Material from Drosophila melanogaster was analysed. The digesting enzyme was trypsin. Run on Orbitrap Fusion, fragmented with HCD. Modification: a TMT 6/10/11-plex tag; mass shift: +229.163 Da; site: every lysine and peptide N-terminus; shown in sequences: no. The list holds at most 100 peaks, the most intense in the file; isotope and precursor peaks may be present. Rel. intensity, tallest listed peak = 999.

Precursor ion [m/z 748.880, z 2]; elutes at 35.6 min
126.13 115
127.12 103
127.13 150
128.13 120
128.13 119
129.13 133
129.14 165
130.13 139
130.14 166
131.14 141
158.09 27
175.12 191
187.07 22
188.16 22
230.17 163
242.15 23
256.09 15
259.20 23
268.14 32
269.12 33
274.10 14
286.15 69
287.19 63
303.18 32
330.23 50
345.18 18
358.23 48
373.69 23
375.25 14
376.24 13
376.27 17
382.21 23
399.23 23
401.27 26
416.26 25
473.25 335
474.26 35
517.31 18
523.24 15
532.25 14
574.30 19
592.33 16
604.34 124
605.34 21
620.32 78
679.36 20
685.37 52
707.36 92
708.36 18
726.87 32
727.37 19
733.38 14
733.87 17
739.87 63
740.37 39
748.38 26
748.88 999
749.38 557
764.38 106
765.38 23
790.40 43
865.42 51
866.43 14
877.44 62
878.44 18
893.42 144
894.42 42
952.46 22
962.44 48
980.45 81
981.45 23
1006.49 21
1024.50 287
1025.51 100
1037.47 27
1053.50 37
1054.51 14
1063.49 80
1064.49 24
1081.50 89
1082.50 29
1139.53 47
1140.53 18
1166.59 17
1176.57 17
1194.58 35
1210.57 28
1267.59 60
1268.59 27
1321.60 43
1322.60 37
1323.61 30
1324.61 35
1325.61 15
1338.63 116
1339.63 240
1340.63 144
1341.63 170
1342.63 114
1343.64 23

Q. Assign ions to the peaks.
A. {"126.13": "tag reporter", "127.12": "tag reporter", "127.13": "tag reporter", "128.13": "tag reporter", "128.13": "tag reporter", "129.13": "tag reporter", "129.14": "tag reporter", "130.13": "tag reporter", "130.14": "tag reporter", "131.14": "tag reporter", "158.09": "y1-NH3", "175.12": "y1", "187.07": "int. AD", "230.17": "whole tag", "242.15": "int. LQ", "256.09": "int. SGE-H2O", "259.20": "a1", "274.10": "int. SGE", "286.15": "y2-NH3", "287.19": "b1", "303.18": "y2", "330.23": "a2", "358.23": "b2", "399.23": "y3-NH3", "416.26": "y3", "473.25": "b3", "474.26": "b3 13C", "517.31": "y4", "592.33": "a4", "604.34": "y5", "605.34": "y5 13C", "620.32": "b4", "679.36": "a5", "707.36": "b5", "708.36": "b5 13C", "733.38": "y6", "739.87": "prec-H2O++", "740.37": "prec-H2O++ 13C", "748.88": "prec++", "749.38": "prec++ 13C", "764.38": "b6", "765.38": "b6 13C", "790.40": "y7", "865.42": "a7", "866.43": "a7 13C", "877.44": "y8", "878.44": "y8 13C", "893.42": "b7", "894.42": "b7 13C", "952.46": "a8", "962.44": "b8-H2O", "980.45": "b8", "981.45": "b8 13C", "1006.49": "y9-H2O", "1024.50": "y9", "1025.51": "y9 13C", "1053.50": "a9", "1054.51": "a9 13C", "1063.49": "b9-H2O", "1064.49": "b9-H2O 13C", "1081.50": "b9", "1082.50": "b9 13C", "1139.53": "y10", "1140.53": "y10 13C", "1166.59": "a10", "1176.57": "b10-H2O", "1194.58": "b10", "1210.57": "y11"}

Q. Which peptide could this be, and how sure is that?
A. GADFSGESTLQR [99%]

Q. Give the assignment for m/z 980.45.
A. At m/z 980.45 the ion is b8, which denotes the first 8 residues (GADFSGES), charge 1+.

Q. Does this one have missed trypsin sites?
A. Zero missed sites.

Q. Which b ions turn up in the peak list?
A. b1, b2, b3, b4, b5, b6, b7, b8, b9 and b10.

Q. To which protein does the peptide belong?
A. Axotactin (axo, M9PE65), residues 1569 to 1580.